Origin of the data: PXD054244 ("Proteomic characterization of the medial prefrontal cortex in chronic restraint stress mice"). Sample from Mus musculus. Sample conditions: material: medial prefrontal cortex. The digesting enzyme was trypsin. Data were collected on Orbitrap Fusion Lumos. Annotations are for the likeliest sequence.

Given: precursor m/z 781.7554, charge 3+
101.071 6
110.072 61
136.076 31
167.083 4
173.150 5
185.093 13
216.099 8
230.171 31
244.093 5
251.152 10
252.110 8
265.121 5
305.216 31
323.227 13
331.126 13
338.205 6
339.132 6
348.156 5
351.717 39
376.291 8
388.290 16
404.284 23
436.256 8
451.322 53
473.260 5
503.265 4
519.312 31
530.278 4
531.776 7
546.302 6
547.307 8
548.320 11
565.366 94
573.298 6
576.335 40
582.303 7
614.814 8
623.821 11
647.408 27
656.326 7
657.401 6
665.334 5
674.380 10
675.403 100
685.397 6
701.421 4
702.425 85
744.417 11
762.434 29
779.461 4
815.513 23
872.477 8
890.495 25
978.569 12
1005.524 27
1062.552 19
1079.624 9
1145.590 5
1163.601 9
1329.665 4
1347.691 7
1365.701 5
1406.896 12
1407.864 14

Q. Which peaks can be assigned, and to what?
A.
y1: 451.322
y2: 565.366
y3: 702.425
y3²⁺: 351.717
y4: 815.513
y5: 978.569
y6: 1079.624
b1: 404.284
b2: 519.312
b3: 576.335
b4: 675.403
b5: 762.434
b6: 890.495
b7: 1005.524
b8: 1062.552
b9: 1163.601
b11: 1365.701
y3-NH3: 685.397
b6-H2O: 872.477
b9-H2O: 1145.590
b11-H2O: 1347.691
a1: 376.291
a4: 647.408
internal SQ: 216.099
internal QD: 244.093
internal IH: 251.152
internal HN: 252.110
internal TY: 265.121
internal SQD: 331.126
imm. Q: 101.071
imm. H: 110.072
imm. Y: 136.076
tag ion: 305.216

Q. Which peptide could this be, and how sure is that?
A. (+304.21)-VDGVSQDGTTTYIHNK(+304.21) (0.99)